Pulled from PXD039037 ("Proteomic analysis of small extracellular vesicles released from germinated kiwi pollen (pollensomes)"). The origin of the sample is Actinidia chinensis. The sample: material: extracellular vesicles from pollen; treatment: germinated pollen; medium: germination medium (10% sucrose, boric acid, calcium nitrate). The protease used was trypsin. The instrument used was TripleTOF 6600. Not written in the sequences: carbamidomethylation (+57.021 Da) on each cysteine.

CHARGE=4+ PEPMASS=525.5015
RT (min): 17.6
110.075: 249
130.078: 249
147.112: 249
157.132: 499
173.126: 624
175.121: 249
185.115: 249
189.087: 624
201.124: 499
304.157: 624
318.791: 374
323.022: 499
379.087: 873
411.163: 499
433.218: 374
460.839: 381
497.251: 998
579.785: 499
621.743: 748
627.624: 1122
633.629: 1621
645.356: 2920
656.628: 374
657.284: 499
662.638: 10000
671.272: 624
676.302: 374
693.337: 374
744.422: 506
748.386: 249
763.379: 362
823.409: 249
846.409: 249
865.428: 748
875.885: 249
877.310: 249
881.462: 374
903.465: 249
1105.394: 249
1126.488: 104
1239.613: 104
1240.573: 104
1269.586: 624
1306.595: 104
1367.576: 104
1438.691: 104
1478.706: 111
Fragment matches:
175.121 y1
304.157 y2
645.356 y5
744.422 y6
748.386 y12²⁺
633.629 y15³⁺
662.638 y16³⁺
201.124 b2
1478.706 y12-NH3
173.126 a2
Possible peptides:
  ISECNEKENNHVIVEER (very likely, 90%)
Chemical formula: C85H139N27O33S; Monoisotopic mass: 2097.9749 Da; Bond coverage: 7 of 16; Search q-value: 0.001; Protein match: Patellin-4 like (CEY00_Acc18832, A0A2R6QBP7); Protein's organism: Actinidia chinensis; Stretches of unproven order: E3-N5, E6-H11, I13-E15